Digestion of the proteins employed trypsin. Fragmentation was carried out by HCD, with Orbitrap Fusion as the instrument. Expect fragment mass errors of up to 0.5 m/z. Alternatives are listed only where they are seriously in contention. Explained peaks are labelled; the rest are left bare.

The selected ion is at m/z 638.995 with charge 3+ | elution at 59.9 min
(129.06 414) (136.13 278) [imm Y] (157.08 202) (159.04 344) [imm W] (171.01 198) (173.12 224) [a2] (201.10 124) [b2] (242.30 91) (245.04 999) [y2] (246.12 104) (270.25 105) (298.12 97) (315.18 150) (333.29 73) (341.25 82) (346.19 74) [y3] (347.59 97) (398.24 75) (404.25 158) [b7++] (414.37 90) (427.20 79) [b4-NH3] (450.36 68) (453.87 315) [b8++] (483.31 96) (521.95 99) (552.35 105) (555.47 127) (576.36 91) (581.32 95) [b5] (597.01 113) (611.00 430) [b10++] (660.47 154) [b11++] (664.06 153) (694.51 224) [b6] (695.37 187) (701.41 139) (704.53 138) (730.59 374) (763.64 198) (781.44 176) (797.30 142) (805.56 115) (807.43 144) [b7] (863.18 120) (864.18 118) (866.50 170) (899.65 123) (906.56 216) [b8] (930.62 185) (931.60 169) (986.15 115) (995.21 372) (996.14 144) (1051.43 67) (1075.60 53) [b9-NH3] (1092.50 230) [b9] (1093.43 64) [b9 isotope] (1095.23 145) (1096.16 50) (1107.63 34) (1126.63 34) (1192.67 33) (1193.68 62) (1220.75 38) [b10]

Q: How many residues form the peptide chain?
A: The peptide has 16 residues.

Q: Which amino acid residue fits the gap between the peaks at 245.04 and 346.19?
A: They sit 101.15 apart, and that matches threonine (T) (residue mass 101.05).

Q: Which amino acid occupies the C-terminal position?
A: Glutamate (E)

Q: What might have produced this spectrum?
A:
1. AERSHIIVWQVSYTPE: 0.99

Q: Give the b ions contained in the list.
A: b2, b5, b6, b7, b8, b9, b10 and b11.

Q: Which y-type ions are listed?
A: y2 and y3.